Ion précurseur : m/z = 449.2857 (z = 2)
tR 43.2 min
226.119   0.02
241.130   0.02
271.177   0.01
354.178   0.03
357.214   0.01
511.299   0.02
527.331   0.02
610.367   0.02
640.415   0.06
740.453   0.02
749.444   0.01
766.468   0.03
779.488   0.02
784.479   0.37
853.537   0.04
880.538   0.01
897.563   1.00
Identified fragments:
- y6, 640.415
- b5, 511.299
- b6 +V, 610.367
- b7 +R, 766.468
- y2-NH3, 271.177
- y7-NH3, 779.488
- b2-NH3, 241.130
- b7-NH3, 749.444
- p, 897.563
Peptide call: TRGPVVRL
Posterior probability: 0.90
Close rivals: none
Calculated monoisotopic mass: 896.5556 Da | Intensity explained: 70% | Species: Homo sapiens | Precursor neutral mass: 896.557 Da | Order not shown by the fragments: T1-R2, G3-V5

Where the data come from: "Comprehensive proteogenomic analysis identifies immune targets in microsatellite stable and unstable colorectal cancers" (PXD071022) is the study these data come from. The sample was taken from Homo sapiens. Recorded for this sample: material: primary tumor tissue (large intestine); clinical group: colorectal adenocarcinoma; extract: HLA class I peptides (W6/32 immunoprecipitation). The peptides under study were measured in the absence of a protease digestion step. The mass spectrometer used for acquisition was Orbitrap Ascend.